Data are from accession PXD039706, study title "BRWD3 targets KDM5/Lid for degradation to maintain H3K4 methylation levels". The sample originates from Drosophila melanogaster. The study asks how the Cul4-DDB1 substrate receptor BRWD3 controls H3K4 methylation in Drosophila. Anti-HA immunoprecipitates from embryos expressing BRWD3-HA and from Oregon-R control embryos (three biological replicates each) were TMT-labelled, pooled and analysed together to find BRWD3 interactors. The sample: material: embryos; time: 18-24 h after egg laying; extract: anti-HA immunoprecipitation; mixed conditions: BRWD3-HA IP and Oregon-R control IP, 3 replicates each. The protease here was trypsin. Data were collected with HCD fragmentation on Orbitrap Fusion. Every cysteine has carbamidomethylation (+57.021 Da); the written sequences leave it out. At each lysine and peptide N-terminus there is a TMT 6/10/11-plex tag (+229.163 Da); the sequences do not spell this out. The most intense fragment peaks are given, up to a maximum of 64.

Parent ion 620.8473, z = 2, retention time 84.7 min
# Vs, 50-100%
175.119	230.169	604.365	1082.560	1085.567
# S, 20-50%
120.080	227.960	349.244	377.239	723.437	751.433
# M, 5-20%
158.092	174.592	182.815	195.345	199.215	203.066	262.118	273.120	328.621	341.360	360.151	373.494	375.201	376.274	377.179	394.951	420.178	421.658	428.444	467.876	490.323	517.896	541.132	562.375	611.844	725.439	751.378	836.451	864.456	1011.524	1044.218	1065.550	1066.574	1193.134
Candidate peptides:
- FINFLSDR [very high]
Modified residues: only the fixed ones
Precursor error: -1.1 ppm
Explained intensity: 60%
Cleavages seen: 6 of 7
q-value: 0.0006
Protein: Stretchin-Mlck, isoform R (Strn-Mlck, A1ZA73)
Position in protein: 458-465
Measured neutral mass: 1239.680 Da
Order taken from the database: S6-D7
Labelled peaks: Imm-F at 120.080, y1-NH3 at 158.092, y1 at 175.119, int(SD) at 203.066, cleaved tag at 230.169, int(NF) at 262.118, y2-NH3 at 273.120, a1 at 349.244, y3-NH3 at 360.151, int(INF) at 375.201, y3 at 377.179, b1 at 377.239, b2 at 490.323, b3 at 604.365, precursor-H2O²⁺ at 611.844, a4 at 723.437, y6 at 751.378, b4 at 751.433, y7 at 864.456, b7 at 1066.574